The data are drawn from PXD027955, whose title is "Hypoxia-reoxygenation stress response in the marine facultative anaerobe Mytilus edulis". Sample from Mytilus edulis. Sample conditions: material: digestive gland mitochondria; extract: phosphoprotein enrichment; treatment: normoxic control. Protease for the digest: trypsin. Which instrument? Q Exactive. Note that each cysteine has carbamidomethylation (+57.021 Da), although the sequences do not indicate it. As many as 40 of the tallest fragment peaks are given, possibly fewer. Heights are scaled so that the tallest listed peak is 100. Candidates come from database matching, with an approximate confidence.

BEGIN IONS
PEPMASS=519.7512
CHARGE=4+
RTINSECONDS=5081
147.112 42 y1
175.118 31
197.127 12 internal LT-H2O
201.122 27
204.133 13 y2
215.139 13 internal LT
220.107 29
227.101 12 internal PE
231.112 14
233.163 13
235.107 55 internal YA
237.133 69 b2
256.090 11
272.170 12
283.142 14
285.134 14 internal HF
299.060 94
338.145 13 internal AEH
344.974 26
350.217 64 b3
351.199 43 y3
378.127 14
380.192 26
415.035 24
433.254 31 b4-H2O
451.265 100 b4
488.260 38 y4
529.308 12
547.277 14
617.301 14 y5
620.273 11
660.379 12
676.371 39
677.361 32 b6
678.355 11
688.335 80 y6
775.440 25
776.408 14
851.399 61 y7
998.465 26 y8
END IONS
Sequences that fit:
  VHLTPEQASDFYAEHFGK [almost certain]
Calculated mass: 2074.9749 Da
Precursor mass error: +0.4 ppm
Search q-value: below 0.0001
Protein: Nucleoside diphosphate kinase homolog 5 (MEDL_7101, A0A8S3Q626)
Position in protein: 52-69
Stretches of unproven order: V1-H2, P5-E6, Q7-D10